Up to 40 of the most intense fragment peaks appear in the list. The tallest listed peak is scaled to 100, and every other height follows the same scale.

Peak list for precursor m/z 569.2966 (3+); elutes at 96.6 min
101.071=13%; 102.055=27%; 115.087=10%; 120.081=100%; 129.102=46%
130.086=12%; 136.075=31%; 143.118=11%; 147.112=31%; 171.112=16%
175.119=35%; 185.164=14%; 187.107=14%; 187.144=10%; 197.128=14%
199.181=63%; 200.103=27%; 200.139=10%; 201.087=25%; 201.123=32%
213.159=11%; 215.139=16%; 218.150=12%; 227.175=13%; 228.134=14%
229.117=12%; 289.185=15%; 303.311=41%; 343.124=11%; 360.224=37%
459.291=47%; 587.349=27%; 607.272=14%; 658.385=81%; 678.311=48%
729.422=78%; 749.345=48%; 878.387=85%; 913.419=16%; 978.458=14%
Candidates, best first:
- KTDDFAAEVAAQVAAAK (99%)
Monoisotopic mass: 1704.8683 Da
Error: -0.2 ppm
Measured neutral mass: 1704.868 Da
Peaks accounted for:
ion	m/z
imm(Q)	101.071
imm(E)	102.055
imm(F)	120.081
y1-H2O	129.102
y1-NH3	130.086
int. VA-CO	143.118
y1	147.112
int. VA	171.112
int. AQ	200.103
y2-H2O	200.139
int. AE	201.087
y2-NH3	201.123
y2	218.150
int. QV	228.134
int. EV	229.117
y3	289.185
y4	360.224
y5	459.291
y6	587.349
b5	607.272
y7	658.385
b6	678.311
y8	729.422
b7	749.345
b8	878.387

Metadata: Enzyme used for proteolysis: trypsin. Which instrument? Q Exactive HF.